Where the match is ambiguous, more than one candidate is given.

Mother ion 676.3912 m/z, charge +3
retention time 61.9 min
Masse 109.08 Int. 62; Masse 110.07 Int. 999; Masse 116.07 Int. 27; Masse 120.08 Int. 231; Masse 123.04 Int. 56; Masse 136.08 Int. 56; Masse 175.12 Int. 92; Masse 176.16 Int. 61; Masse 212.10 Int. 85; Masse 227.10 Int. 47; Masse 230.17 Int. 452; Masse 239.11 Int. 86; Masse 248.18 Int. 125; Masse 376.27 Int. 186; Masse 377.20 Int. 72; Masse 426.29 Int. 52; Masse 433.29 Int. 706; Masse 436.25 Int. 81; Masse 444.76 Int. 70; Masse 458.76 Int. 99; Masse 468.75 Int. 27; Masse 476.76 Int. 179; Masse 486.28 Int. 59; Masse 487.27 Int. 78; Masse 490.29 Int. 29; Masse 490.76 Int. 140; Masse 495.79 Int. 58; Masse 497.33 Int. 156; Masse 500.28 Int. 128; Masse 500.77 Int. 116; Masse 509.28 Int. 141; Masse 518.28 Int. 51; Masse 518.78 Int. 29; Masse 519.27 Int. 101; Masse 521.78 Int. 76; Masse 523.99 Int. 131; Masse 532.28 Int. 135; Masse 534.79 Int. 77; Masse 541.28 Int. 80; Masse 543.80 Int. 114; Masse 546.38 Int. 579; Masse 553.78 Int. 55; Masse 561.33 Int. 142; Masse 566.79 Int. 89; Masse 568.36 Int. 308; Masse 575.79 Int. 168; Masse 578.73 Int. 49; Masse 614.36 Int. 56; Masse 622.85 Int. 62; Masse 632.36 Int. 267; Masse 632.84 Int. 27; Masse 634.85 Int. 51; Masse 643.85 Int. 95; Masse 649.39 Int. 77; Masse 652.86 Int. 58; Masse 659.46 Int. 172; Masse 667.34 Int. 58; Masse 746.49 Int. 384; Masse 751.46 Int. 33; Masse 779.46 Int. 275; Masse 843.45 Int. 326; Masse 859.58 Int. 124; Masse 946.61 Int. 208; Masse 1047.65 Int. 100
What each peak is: 110.07 immonium H; 212.10 internal PN; 230.17 cleaved tag; 239.11 internal HT; 376.27 y1; 377.20 b1; 426.29 b2-CH4SO; 433.29 y2; 490.29 b2; 490.76 b7++; 497.33 b3-CH4SO; 532.28 b8-H2O++; 541.28 b8++; 546.38 y3; 561.33 b3; 568.36 b4-CH4SO; 575.79 b9-H2O++; 614.36 b4-H2O; 632.36 b4; 659.46 y4; 746.49 y5; 779.46 b6-CH4SO; 843.45 b6; 859.58 y6; 946.61 y7; 1047.65 y8
What it could be: {"(+229.16)-M(+15.99)LAAPNHTSLSILGK(+229.16)": "near certain"}
PTMs: a TMT 6/10/11-plex tag on the N-terminus, oxidation on M1 and a TMT 6/10/11-plex tag on K15 | Molecular formula: C84[13C]8H157N21[15N]2O25S | Precursor mass error: -6.6 ppm | Explained intensity: 68% | Bond coverage: 13 of 14 | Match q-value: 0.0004 | Protein: Metastasis-associated protein MTA3 (Mta3, Q924K8) | Location: 559-573 | Observed mass: 2026.152 Da | Order not shown by the fragments: P5-N6

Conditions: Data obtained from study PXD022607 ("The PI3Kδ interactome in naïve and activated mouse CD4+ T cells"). Sample species: Mus musculus. The sample: material: CD4+ T cell blasts; extract: streptavidin affinity purification; mixed: p110δ-AviTag vs control pull-down, unstimulated vs TCR-stimulated. Cleaved with trypsin. Fragmentation was carried out by HCD, with Q Exactive Plus as the instrument.